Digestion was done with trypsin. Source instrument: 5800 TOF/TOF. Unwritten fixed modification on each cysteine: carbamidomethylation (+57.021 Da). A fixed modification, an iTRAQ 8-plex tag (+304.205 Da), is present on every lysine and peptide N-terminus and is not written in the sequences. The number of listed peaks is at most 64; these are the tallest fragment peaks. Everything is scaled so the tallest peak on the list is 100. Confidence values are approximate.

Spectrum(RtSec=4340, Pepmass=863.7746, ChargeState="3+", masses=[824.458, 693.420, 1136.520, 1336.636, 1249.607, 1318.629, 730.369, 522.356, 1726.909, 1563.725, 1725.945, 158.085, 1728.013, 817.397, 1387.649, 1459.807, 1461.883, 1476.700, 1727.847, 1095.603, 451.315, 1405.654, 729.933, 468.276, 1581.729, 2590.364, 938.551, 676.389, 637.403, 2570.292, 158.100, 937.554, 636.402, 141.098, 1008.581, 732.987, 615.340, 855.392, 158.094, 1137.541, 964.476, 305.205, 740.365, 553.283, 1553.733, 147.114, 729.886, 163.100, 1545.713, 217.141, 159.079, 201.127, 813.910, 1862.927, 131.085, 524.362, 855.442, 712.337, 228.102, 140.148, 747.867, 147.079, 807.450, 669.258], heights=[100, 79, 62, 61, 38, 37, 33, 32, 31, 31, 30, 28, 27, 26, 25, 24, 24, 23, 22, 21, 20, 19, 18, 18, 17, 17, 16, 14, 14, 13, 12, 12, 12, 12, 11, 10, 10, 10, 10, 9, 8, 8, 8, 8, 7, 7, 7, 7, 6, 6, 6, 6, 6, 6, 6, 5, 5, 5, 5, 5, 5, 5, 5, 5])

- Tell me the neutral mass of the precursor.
  2588.302 Da; that is (m/z − 1.00728) times 3.

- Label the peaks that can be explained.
  451.315 y1, 468.276 b1, 522.356 y2, 615.340 b2, 636.402 y3, 676.389 y4-NH3, 693.420 y4, 730.369 b3, 817.397 b4, 824.458 y5, 937.554 y6, 964.476 b5, 1008.581 y7, 1095.603 y8, 1136.520 b7, 1249.607 b8, 1318.629 b9-H2O, 1336.636 b9, 1405.654 b10-H2O, 1476.700 b11-H2O, 1553.733 a12, 1563.725 b12-H2O, 1581.729 b12

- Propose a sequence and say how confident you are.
  YFDSFGDLSSASAIMGNAK
P(correct): 0.99

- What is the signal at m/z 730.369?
  m/z 730.369 is labelled b3, which refers to the first 3 residues (YFD), charge 1+.

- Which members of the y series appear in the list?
  y1, y2, y3, y4, y5, y6, y7 and y8.

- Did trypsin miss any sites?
  There are none.